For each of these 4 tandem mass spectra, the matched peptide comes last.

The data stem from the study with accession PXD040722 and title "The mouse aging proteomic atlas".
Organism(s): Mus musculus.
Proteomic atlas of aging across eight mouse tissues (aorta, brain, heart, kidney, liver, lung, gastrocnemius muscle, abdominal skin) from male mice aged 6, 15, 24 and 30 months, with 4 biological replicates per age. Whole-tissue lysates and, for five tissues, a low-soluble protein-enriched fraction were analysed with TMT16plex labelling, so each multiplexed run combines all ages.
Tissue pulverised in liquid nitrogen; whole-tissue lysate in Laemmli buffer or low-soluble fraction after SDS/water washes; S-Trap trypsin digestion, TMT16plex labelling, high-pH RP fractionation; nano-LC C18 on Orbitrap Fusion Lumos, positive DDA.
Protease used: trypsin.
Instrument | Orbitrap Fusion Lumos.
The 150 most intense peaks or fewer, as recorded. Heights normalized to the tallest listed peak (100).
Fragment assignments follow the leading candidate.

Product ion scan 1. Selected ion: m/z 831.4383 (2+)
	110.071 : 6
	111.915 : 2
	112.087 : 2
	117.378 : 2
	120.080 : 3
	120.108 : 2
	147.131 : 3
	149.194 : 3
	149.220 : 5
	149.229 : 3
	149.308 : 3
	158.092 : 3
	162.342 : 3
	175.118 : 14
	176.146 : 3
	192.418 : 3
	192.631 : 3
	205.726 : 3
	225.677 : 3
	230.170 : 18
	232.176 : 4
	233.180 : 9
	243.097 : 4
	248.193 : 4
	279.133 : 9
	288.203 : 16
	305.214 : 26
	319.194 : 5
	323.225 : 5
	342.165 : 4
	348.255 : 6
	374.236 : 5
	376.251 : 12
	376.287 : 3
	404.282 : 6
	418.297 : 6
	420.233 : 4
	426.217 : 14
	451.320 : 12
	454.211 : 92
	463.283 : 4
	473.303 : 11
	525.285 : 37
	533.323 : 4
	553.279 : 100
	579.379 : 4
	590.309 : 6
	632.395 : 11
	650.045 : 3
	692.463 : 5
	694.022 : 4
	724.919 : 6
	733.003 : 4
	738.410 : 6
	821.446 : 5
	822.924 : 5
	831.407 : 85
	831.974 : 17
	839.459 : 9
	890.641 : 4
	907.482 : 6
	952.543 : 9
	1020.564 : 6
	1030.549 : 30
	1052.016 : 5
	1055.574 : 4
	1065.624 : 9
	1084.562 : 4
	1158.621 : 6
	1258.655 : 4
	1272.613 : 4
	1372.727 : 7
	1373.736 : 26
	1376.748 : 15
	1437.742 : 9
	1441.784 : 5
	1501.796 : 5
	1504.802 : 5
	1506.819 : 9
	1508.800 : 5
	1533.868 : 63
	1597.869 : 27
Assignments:
mz,ion
175.118,y1
376.251,b1
463.283,b2
738.410,b4
839.459,b5
952.543,b6
1065.624,b7
158.092,y1-NH3
821.446,b5-H2O
348.255,a1
822.924,prec-NH3 2+
112.087,R-NH3 immonium
120.080,F immonium
305.214,whole tag
Peptide: (tmtpro)-ASFQTLIQM(ox)M(ox)R
Match probability: 0.90
Close rivals: nothing close
Share of listed intensity explained: 12%

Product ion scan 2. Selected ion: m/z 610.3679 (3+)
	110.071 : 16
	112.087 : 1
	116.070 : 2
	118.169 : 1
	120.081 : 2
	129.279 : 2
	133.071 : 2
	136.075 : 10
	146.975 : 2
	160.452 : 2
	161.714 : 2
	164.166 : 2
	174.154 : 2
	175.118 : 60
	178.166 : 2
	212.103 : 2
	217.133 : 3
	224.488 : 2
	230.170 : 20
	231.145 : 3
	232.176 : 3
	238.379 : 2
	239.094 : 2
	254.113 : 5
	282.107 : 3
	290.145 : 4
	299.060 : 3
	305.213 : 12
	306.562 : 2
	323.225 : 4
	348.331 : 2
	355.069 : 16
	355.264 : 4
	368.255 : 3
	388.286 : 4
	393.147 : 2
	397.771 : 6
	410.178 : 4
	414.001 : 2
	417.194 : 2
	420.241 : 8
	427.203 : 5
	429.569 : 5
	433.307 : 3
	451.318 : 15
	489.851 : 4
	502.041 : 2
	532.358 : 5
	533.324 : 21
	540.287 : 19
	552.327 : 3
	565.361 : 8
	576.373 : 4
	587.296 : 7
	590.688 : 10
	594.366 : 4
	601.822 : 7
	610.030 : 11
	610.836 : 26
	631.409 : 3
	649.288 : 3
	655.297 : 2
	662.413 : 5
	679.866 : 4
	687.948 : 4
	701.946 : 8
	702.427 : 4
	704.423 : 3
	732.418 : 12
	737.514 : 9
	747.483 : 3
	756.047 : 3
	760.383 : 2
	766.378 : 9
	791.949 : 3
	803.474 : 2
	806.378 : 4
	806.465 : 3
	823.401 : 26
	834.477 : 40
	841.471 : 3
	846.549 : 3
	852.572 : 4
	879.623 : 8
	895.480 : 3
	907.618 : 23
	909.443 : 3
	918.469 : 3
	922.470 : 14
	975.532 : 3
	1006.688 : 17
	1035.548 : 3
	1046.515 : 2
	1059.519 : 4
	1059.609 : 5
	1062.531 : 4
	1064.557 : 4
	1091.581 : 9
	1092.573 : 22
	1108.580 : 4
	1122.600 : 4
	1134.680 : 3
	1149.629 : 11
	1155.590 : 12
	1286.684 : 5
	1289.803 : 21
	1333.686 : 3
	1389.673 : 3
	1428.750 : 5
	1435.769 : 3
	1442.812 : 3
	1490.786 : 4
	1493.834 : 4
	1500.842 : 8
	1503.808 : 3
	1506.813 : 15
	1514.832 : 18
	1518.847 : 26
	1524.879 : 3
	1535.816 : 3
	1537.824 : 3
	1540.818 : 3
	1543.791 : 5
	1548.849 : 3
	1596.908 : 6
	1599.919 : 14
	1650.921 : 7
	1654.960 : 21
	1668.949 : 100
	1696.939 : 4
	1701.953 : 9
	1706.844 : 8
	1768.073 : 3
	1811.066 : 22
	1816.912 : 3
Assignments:
mz,ion
175.118,y1
290.145,y2
427.203,y3
540.287,y4
766.378,y6
823.401,y7
922.470,y8
1035.548,y9
1092.573,y10
737.514,b1
397.771,b2 2+
907.618,b3
1006.688,b4
532.358,b5 2+
1289.803,b7
701.946,b8 2+
1654.960,b10
410.178,y3-NH3
806.378,y7-NH3
879.623,a3
110.071,H immonium
112.087,R-NH3 immonium
305.213,whole tag
Peptide: (tmtpro)-K(tmtpro)GLVGPELHDR
Match probability: 0.99
Close rivals: nothing close
Share of listed intensity explained: 30%

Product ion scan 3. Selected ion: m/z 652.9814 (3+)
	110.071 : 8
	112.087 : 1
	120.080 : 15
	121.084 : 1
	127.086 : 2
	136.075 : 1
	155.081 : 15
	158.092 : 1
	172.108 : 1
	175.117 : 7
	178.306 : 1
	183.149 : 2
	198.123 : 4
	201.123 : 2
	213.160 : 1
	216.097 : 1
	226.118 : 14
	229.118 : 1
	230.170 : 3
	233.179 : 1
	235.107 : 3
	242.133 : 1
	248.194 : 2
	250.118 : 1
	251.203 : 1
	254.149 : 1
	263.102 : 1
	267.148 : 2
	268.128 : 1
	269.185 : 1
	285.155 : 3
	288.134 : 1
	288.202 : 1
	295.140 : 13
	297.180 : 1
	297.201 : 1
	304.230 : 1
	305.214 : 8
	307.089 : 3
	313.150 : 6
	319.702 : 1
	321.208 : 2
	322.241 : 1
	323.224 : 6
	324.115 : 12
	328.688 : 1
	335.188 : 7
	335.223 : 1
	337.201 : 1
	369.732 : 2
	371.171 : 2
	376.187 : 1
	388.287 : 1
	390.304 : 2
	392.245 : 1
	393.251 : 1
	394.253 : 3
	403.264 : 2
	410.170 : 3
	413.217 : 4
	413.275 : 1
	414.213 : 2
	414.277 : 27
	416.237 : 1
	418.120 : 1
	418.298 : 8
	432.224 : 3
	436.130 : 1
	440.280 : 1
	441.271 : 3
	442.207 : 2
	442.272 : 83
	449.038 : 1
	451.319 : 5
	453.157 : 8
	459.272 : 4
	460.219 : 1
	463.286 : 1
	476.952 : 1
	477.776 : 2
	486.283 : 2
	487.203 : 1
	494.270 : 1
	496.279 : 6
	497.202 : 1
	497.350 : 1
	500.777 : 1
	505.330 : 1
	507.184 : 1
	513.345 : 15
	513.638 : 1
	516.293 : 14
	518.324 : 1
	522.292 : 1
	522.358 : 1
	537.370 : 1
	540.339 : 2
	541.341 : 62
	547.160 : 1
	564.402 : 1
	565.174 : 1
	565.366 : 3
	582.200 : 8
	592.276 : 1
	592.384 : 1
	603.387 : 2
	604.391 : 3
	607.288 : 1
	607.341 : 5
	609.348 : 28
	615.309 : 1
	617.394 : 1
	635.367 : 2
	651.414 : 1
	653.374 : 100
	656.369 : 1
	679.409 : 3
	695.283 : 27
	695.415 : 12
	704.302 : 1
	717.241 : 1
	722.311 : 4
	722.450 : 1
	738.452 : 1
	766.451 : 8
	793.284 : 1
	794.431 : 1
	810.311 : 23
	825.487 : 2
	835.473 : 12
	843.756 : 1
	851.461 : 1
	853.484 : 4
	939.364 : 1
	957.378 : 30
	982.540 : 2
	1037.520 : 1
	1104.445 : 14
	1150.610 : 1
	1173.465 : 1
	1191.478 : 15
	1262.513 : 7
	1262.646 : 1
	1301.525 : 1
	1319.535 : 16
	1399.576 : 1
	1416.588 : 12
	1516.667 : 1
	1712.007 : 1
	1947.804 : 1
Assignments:
mz,ion
175.117,y1
324.115,y2
453.157,y3
582.200,y4
695.283,y5
810.311,y6
957.378,y7
1104.445,y8
1191.478,y9
1262.513,y10
1319.535,y11
1416.588,y12
442.272,b1
541.341,b2
319.702,b3 2+
695.415,b4
766.451,b5
853.484,b6
500.777,b7 2+
1262.646,b9
158.092,y1-NH3
307.089,y2-NH3
436.130,y3-NH3
565.174,y4-NH3
793.284,y6-NH3
939.364,y7-H2O
1173.465,y9-H2O
1301.525,y11-H2O
835.473,b6-H2O
982.540,b7-H2O
414.277,a1
513.345,a2
738.452,a5
825.487,a6
127.086,PG-CO internal
155.081,PG internal
201.123,DI-CO internal
216.097,GAS internal
226.118,PGA internal
229.118,DI internal
235.107,SF internal
254.149,VPG internal
263.102,FD internal
313.150,PGAS internal
376.187,FDI internal
410.170,FFD internal
460.219,PGASF internal
487.203,DIEE internal
497.202,SFFD internal
607.288,PGASFF internal
110.071,H immonium
112.087,R-NH3 immonium
120.080,F immonium
305.214,whole tag
121.084,F immonium isotope
Peptide: [+304.2071]-HVPGASFFDIEEC[+45.9877]R
Match probability: 0.90
Close rivals: nothing close

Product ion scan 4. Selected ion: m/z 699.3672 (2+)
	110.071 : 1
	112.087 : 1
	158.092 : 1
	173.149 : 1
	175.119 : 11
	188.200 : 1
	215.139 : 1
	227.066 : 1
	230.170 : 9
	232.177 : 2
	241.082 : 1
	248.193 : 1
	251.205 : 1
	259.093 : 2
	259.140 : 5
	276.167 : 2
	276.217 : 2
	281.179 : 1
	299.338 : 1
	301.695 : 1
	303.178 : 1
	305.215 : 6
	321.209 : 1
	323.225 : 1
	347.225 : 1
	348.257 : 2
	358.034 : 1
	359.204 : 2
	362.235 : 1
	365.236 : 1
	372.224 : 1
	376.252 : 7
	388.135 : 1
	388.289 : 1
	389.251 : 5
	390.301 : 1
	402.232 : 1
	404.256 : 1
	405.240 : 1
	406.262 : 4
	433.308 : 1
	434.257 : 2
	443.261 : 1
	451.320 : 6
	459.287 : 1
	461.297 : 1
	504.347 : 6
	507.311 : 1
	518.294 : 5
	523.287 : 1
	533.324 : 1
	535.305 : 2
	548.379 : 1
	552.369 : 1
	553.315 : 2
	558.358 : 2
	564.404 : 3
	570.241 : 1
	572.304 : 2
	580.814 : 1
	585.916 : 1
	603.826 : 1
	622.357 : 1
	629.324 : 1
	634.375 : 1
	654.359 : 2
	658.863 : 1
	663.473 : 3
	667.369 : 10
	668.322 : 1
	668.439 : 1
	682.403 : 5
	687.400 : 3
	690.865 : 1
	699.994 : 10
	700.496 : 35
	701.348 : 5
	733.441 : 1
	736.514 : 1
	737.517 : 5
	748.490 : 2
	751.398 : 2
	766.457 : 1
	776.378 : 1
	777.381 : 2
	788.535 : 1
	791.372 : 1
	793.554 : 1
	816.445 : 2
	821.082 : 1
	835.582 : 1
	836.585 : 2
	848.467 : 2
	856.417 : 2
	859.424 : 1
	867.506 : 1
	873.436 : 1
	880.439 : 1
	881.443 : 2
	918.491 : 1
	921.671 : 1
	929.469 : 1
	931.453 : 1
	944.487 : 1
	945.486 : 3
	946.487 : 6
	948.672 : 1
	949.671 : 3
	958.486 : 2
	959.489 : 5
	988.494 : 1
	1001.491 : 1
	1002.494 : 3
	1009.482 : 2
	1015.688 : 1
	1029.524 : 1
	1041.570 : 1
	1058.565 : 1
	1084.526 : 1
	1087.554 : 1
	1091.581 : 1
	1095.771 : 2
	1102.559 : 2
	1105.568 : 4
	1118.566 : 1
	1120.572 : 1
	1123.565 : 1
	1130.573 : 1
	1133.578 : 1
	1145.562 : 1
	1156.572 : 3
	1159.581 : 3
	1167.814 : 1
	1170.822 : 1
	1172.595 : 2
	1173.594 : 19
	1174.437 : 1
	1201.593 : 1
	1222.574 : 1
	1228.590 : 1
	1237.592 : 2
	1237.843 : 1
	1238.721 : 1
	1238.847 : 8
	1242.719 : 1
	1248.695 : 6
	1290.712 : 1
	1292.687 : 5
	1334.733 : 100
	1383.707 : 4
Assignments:
mz,ion
175.119,y1
276.167,y2
389.251,y3
518.294,y4
776.378,y6
376.252,b1
523.287,b2
622.357,b3
751.398,b4
880.439,b5
1009.482,b6
158.092,y1-NH3
259.140,y2-NH3
372.224,y3-NH3
629.324,y5-H2O
958.486,y8-CH4SO
459.287,b2-CH4SO
558.358,b3-CH4SO
687.400,b4-CH4SO
816.445,b5-CH4SO
945.486,b6-CH4SO
1058.565,b7-CH4SO
348.257,a1
667.369,prec-CH4SO 2+
112.087,R-NH3 immonium
305.215,whole tag
Peptide: (tmtpro)-AM(ox)VEEEITR
Match probability: 0.90
Close rivals: nothing close
Share of listed intensity explained: 18%